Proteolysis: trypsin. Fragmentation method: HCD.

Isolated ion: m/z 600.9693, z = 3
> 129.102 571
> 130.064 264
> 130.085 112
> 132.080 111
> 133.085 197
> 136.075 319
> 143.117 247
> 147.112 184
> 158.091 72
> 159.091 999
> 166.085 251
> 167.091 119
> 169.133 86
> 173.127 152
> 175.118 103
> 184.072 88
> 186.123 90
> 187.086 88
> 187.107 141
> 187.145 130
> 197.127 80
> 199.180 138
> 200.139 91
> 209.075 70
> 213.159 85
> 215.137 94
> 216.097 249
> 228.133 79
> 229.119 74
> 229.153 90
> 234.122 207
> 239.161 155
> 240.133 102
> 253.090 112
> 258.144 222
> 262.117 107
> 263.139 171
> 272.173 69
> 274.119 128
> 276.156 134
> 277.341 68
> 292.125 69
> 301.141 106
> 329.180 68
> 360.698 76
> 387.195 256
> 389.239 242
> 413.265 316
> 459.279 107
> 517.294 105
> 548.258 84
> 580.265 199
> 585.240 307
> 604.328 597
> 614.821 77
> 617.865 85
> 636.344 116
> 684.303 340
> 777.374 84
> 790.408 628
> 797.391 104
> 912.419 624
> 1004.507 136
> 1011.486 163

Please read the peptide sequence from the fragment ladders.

Since the precursor at m/z 600.9693 has charge 3+, its neutral mass is 1799.886 Da.

Beginning at water plus a proton (19.018), read the y ions from the C-terminus:
y1 147.112: +128.094 = K
y2 276.156: +129.044 = E
y3 389.239: +113.083 = L/I
y4 517.294: +128.055 = Q
y5 604.328: +87.034 = S
y6 790.408: +186.080 = W
y8 1004.507: +214.099 = a mass that would fit D + V
What is left from the last y ion to MH+: 796.39 = a gap (residues unknown)

b ions, from the N-terminus, starting at a proton (1.007):
b2 262.117: +261.110 = a mass that would fit F + N
b ion 585.240: +323.123 = a mass that would fit H + W
b ion 684.303: +99.063 = V
b ion 797.391: +113.088 = L/I
b ion 912.419: +115.028 = D
b ion 1011.486: +99.067 = V

Combined: [261.110][323.123]VLDVWSQLEK. These steps give only the mass of each gap. L is written for L/I.

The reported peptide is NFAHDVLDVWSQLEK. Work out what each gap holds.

261.110 Da is NF, whose residues add up to 261.111.
323.123 Da is AHD, whose residues add up to 323.123.
Its calculated mass is 1799.884 Da, and the precursor gives 1799.886.

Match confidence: 0.99
Marked peaks:
y1: 147.112
y2: 276.156
y3: 389.239
y4: 517.294
y5: 604.328
y6: 790.408
y8: 1004.507
b2: 262.117
b5: 585.240
b6: 684.303
b7: 797.391
b8: 912.419
b9: 1011.486
y1-H2O: 129.102
y1-NH3: 130.085
y2-H2O: 258.144
y6-NH3 2+: 387.195
a2: 234.122
VL internal: 213.159
SQ internal: 216.097
LD internal: 229.119
HD internal: 253.090
WS internal: 274.119
SQL internal: 329.180
immonium W: 159.091